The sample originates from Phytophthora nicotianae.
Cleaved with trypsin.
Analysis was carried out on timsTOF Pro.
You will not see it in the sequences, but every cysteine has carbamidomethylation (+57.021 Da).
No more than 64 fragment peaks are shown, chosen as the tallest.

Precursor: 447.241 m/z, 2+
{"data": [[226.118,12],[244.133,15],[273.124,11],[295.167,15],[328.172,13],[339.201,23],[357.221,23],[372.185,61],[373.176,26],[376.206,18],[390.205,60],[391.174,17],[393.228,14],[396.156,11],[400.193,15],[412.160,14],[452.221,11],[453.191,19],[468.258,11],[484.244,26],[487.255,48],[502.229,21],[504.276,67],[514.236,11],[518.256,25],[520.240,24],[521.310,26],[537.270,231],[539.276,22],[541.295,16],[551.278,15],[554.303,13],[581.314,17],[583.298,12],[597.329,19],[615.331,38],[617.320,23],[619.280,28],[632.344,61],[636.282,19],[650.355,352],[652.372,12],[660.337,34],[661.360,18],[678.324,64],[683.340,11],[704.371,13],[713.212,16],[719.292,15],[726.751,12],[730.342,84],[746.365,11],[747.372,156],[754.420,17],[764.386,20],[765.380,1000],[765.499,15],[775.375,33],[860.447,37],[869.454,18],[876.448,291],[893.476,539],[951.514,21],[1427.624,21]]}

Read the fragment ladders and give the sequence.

Precursor record: m/z 447.241 | charge 2+ | neutral mass 892.467 Da.

From a start of water plus a proton (19.018), the y ions read from the C-terminal end:
y 390.205: +371.187 = an open gap
y 537.270: +147.065 = F
y 650.355: +113.085 = L/I
y 765.380: +115.025 = D
Gap between the last y ion and the whole peptide (MH+): 128.09 = K

b ladder (N-terminus first), start = proton (1.007):
b2 244.133: +243.126 = possibly D + K, or R + S (order not shown)
b 632.344: +388.211 = an open gap
b 747.372: +115.028 = D
Beyond the last b ion, up to the whole peptide (MH+, less water): 128.09 = K

Across the two ladders, b 632.344 to the complement of y 390.205: 128.07 = Q

KDLFQDK, calculated mass 892.465 Da, is the peptide that was matched. The steps do not tell L from I, so the letters chosen there are not shown by the ladders.

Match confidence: firm, 99%
Interpreted peaks: {"226.12": "b2-H2O", "244.13": "b2", "339.20": "b3-H2O", "372.19": "y3-H2O", "373.18": "y3-NH3", "390.21": "y3", "487.26": "b4-NH3", "520.24": "y4-NH3", "537.27": "y4", "632.34": "b5", "650.36": "y5", "730.34": "b6-NH3", "747.37": "b6", "765.38": "y6", "893.48": "p"}